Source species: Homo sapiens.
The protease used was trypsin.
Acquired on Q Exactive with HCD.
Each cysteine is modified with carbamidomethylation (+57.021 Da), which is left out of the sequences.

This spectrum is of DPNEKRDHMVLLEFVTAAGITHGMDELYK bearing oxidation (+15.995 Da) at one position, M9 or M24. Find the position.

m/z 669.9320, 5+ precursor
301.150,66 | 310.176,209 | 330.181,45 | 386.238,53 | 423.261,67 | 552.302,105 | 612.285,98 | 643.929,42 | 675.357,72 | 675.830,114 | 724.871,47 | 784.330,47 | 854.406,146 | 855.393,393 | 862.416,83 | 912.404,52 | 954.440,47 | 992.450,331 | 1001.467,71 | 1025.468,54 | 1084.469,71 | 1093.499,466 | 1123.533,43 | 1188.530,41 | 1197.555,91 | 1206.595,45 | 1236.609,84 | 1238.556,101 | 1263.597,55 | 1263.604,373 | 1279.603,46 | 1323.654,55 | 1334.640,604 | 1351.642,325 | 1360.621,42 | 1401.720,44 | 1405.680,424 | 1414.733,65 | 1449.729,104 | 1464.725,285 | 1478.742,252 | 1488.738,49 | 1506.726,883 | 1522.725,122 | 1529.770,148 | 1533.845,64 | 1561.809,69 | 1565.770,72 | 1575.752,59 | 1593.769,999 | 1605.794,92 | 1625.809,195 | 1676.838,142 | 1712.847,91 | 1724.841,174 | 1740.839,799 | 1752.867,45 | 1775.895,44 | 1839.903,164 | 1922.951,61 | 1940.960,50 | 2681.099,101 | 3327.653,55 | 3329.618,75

Modification at M9 explains y14 at 1506.726, b13 at 1593.769 and b14 at 1740.839; modification at M24 does not. DPNEKRDHM[Oxidation]VLLEFVTAAGITHGMDELYK, modified at M9.

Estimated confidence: confident
Annotation:
301.150: int TAAG
310.176: y2
423.261: y3
552.302: y4
855.393: b7
862.416: b14-NH3^2+
992.450: b8
1093.499: y9
1238.556: b10
1263.604: y11
1323.654: a11
1334.640: y12
1351.642: b11
1405.680: y13
1464.725: b12
1506.726: y14
1529.770: b13-CH4SO
1565.770: a13
1575.752: b13-H2O
1593.769: b13
1605.794: y15
1676.838: b14-CH4SO
1712.847: a14
1740.839: b14
1752.867: y16
1839.903: b15
1922.951: b16-H2O
1940.960: b16